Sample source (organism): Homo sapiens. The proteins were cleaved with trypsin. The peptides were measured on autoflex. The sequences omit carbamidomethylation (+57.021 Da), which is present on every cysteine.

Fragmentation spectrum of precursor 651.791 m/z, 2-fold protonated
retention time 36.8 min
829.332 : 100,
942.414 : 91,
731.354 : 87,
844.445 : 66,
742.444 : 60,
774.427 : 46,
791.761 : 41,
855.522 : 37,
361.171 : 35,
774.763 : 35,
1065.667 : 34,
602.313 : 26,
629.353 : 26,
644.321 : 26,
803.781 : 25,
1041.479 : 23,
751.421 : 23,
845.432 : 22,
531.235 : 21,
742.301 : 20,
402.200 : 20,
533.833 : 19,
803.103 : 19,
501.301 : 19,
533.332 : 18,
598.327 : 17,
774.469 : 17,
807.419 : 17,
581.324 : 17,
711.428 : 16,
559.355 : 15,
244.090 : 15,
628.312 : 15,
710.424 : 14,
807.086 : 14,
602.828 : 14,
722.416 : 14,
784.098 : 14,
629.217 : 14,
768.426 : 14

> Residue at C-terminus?
The residue is lysine (K).

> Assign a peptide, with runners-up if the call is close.
SSSVLSLEGS[Phospho]EK
Assignment confidence: firm

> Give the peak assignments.
244.09 (b3-H2O); 361.17 (b4); 402.20 (y4-H3PO4); 531.24 (y5-H3PO4); 629.22 (y5); 644.32 (y6-H3PO4); 731.35 (y7-H3PO4); 742.30 (y6); 829.33 (y7); 844.45 (y8-H3PO4); 942.41 (y8); 1041.48 (y9)